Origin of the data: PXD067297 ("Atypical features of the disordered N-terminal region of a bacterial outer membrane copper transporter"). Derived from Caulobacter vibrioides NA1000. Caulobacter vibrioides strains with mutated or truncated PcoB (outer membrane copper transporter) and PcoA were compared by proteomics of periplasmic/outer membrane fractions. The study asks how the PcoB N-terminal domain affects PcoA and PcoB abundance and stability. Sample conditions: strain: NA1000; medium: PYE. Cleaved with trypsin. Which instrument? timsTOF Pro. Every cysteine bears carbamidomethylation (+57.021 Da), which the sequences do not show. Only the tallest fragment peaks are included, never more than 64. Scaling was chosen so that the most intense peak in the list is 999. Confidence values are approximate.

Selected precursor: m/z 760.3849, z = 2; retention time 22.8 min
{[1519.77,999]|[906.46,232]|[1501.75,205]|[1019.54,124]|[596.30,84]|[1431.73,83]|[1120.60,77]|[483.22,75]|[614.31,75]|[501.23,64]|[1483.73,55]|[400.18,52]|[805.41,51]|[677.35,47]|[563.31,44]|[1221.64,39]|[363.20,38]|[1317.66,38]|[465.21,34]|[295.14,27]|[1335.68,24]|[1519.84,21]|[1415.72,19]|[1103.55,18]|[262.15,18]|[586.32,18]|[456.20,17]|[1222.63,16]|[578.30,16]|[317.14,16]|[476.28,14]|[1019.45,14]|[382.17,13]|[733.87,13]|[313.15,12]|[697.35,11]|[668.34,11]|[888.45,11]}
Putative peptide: SPNTTITQNSLTSR
Confidence in the match: firm, 99%
Alternatives: n/a
Molecular formula: C61H106N20O25; Error: -5.6 ppm; Share of listed intensity explained: 83%; Backbone bonds with an ion: 11 of 13; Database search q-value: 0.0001; Protein: OAR protein (CCNA_00974, A0A0H3C6X0); Protein's organism: Caulobacter vibrioides; Precursor neutral mass: 1518.755 Da; Order not shown by the fragments: S1-P2, S13-R14
Peak assignments:
262.15 y2
295.14 internal PNT-H2O
313.15 internal PNT
317.14 internal NTT
363.20 y3
382.17 b4-H2O
400.18 b4
476.28 y4
483.22 b5-H2O
501.23 b5
563.31 y5
586.32 a6
596.30 b6-H2O
614.31 b6
668.34 y12++
677.35 y6
697.35 b7-H2O
805.41 y7
888.45 y8-H2O
906.46 y8
1019.54 y9
1103.55 y10-NH3
1120.60 y10
1221.64 y11
1317.66 y12-H2O
1335.68 y12
1415.72 y13-NH3
1519.77 p